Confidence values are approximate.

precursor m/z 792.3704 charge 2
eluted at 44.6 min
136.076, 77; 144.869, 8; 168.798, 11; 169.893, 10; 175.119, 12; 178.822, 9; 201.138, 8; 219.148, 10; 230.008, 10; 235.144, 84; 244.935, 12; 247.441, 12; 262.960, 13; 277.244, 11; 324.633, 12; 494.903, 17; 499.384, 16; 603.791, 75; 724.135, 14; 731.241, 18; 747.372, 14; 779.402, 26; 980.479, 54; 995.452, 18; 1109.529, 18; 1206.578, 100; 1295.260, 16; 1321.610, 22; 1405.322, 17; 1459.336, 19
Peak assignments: {"y1": 175.119, "y6": 779.402, "y8": 980.479, "y9": 1109.529, "y10": 1206.578, "y10^2": 603.791, "y11": 1321.610, "a2": 235.144, "imm Y": 136.076}
Best candidate: YVDPENSENVYVR
Assignment confidence: 99%
Molecular formula: C69H102N18O25; Calculated mass: 1582.7264 Da; Matched intensity: 63%; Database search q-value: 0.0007; Taxon: Candidatus Thiodictyon; Observed mass: 1582.726 Da; Order not fixed by the main ion series: Y1-V2, N6-S7, E8-V12

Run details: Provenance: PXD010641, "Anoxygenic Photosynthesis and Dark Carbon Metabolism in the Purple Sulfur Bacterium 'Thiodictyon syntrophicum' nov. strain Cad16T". Species of origin: Candidatus Thiodictyon syntrophicum str. Cad16. Sample conditions: strain: Cad16T; genome: GCA_002813775.1; material: cells from in situ dialysis bag culture; medium: autotrophic Pfennig's medium II; setting: Lake Cadagno chemocline, in situ. The proteins underwent trypsin digestion. The instrument in this experiment was Q Exactive; ions were fragmented by HCD.